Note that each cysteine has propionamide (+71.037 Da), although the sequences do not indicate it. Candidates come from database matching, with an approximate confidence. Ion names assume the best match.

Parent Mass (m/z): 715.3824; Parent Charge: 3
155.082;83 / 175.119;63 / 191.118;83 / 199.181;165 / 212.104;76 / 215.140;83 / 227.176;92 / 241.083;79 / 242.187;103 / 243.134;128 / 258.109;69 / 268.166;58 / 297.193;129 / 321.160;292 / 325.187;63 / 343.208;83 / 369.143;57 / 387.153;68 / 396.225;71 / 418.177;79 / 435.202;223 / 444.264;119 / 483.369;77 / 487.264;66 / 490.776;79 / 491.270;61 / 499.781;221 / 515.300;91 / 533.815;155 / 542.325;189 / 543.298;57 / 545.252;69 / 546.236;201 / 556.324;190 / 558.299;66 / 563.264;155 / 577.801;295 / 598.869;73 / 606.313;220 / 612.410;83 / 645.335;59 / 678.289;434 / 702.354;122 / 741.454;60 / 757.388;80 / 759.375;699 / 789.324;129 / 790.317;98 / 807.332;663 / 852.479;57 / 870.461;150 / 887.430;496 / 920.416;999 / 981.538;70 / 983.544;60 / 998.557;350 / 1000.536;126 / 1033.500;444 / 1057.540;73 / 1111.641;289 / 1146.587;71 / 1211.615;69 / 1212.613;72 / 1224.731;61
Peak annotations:
m/z 199.181: II-CO internal
m/z 215.140: LE-CO internal
m/z 227.176: II internal
m/z 242.187: b2
m/z 243.134: LE internal
m/z 258.109: EQ internal
m/z 321.160: y2
m/z 369.143: EEQ-H2O internal
m/z 387.153: EEQ internal
m/z 418.177: y3-NH3
m/z 435.202: y3
m/z 483.369: b4
m/z 490.776: b8-H2O 2+
m/z 491.270: b8-NH3 2+
m/z 499.781: b8 2+
m/z 545.252: y4-H2O
m/z 546.236: y4-NH3
m/z 556.324: b9 2+
m/z 563.264: y4
m/z 612.410: b5
m/z 678.289: y5
m/z 702.354: y11 2+
m/z 741.454: b6
m/z 789.324: y6-H2O
m/z 807.332: y6
m/z 852.479: b7-H2O
m/z 920.416: y7
m/z 981.538: b8-NH3
m/z 998.557: b8
m/z 1033.500: y8
m/z 1111.641: b9
m/z 1146.587: y9
m/z 1224.731: b10
First choice: LKKLEEEQIILEDQNCK
Certainty: very strong, 99%
Modifications: only the fixed ones
Theoretical neutral mass: 2143.1195 Da
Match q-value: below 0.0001
From protein: Myosin-9 (MYH9, P35579)
Protein's organism: Homo sapiens
Precursor neutral mass: 2143.125 Da
Order not fixed by the main ion series: L1-K2, K3-L4, E7-Q8, C16-K17

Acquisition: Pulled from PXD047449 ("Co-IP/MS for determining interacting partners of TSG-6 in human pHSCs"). Sample origin: Homo sapiens. Sample details: material: primary hepatic stellate cells; treatment: recombinant His-tagged TSG-6; time: 2 h; extract: anti-His tag co-immunoprecipitation. The enzyme used for digestion was trypsin. How were the spectra acquired? On Orbitrap Fusion, using HCD.